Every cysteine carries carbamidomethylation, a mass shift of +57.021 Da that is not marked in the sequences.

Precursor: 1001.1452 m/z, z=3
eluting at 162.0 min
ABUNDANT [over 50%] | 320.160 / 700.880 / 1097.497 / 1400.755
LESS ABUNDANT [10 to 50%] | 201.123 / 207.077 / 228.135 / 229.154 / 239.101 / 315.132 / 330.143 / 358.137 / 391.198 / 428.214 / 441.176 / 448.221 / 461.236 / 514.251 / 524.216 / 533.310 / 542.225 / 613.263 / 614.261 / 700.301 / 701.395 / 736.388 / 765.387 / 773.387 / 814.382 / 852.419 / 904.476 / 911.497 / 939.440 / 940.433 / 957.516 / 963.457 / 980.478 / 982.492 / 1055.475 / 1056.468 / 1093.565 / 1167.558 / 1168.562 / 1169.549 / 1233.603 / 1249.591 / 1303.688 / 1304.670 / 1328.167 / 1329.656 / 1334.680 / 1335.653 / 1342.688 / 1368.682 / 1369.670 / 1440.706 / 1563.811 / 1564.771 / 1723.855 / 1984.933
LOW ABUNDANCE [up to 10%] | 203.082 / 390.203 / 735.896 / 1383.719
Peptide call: [+43.0058]-YLAGADPSTVEMCYPPIIQSGGNYNLK
Assignment confidence: 90%
Runners-up: none
Molecular formula: C132H201N33O43S2
Matched intensity: 41%
Bond coverage: 12 of 26
Source protein: FACT complex subunit SPT16 (SUPT16H, Q9Y5B9)
Position in protein: 230-256
Neutral mass: 3000.414 Da
Fragment matches: 207.077 = b1, 315.132 = int(AGAD), 320.160 = b2, 330.143 = int(QSGG), 391.198 = b3, 448.221 = b4, 514.251 = int(PSTVE), 700.880 = y13++, 765.387 = y7, 852.419 = y8, 963.457 = y9-NH3, 980.478 = y9, 1093.565 = y10, 1303.688 = y12, 1383.719 = y13-NH3, 1400.755 = y13, 1563.811 = y14, 1723.855 = y15

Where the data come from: The specimen is from Homo sapiens. Sample conditions: run type: fraction series; material: cell lysate tryptic digest; method: 2D SCX-RP UHPLC-MS/MS, long gradients; fraction: SCX flow-through. The protease used was trypsin. Fragment ions were generated by HCD.